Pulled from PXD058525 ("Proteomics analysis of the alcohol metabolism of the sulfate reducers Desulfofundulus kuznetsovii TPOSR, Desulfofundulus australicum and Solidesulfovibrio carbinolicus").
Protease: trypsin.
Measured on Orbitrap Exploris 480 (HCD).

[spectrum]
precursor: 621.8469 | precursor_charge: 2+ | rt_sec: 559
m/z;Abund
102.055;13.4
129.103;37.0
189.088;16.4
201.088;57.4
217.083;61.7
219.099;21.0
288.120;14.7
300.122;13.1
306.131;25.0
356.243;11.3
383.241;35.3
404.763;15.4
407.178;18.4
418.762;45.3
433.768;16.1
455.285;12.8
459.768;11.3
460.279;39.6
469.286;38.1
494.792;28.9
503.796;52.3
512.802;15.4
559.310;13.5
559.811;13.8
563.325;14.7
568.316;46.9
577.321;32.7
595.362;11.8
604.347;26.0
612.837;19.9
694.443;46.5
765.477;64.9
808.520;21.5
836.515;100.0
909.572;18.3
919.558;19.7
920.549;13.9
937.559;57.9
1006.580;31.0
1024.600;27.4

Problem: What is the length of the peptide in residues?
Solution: 13 residues long.

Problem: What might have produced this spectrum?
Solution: AKRPAAVAATSEA [almost certain, 99%]

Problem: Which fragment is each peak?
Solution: 102.055 E immonium | 189.088 int. TS | 201.088 y2-18 | 217.083 int. SE | 219.099 y2 | 288.120 y3-18 | 306.131 y3 | 356.243 b3 | 383.241 b8^2 | 407.178 y4 | 418.762 b9^2 | 460.279 b10-18^2 | 469.286 b10^2 | 503.796 b11-18^2 | 512.802 b11^2 | 568.316 b12-18^2 | 577.321 b12^2 | 612.837 precursor-18^2 | 694.443 b7 | 765.477 b8 | 808.520 a9 | 836.515 b9 | 909.572 a10 | 919.558 b10-18 | 937.559 b10 | 1006.580 b11-18 | 1024.600 b11

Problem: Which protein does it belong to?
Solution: Probable membrane transporter protein (C3Y92_15590, A0A4P6HPG0, Solidesulfovibrio carbinolicus), residues 339 to 351.